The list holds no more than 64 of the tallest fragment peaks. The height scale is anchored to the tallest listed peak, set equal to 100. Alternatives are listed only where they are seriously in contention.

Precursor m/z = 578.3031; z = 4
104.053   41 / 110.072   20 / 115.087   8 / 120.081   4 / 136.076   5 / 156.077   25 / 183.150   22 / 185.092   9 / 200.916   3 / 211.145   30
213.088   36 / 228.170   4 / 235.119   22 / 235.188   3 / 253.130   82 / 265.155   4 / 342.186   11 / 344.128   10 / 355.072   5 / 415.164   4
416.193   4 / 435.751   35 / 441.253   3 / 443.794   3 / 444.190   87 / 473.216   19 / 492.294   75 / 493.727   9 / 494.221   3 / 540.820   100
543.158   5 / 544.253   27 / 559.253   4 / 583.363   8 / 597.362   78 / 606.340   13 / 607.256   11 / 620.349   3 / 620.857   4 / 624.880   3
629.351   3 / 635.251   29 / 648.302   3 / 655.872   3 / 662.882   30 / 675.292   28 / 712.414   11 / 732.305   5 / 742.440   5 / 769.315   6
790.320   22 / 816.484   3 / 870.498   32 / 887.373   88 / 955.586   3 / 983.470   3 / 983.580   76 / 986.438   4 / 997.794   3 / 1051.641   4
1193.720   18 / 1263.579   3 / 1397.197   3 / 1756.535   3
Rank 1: LHHLQLGALPLMVPDMAGYPH, 99%
Modifications: none
Chemical formula: C106H164N28O26S2
Cleavages seen: 15 of 20
Protein match: E3 ubiquitin-protein ligase Arkadia (RNF111, Q6ZNA4)
Order not shown by the fragments: L1-Q5, G7-A8
Peaks accounted for:
540.820: b10²⁺
887.373: y8
444.190: y8²⁺
253.130: y2
597.362: b11²⁺
983.580: b9
492.294: b9²⁺
104.053: imm M
213.088: internal PD
435.751: b8²⁺
870.498: b8
211.145: internal LP
662.882: b12²⁺
635.251: internal PDMAGY
675.292: y6
544.253: y5
156.077: y1
790.320: y7
183.150: internal LP-CO
235.119: y2-H2O
110.072: imm H
473.216: y4
1193.720: b11
342.186: internal PLM
712.414: b13²⁺
344.128: internal PDM
185.092: internal PD-CO
493.727: y9²⁺
136.076: imm Y
742.440: b6
986.438: y9
416.193: y3
415.164: internal PDMA
955.586: a9
629.351: b5
441.253: internal PLMV

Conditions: This one is from Homo sapiens. Recorded for this sample: strain: U2OS; material: cells; method: Q Exactive HF; fraction: F6. Fragmentation: HCD.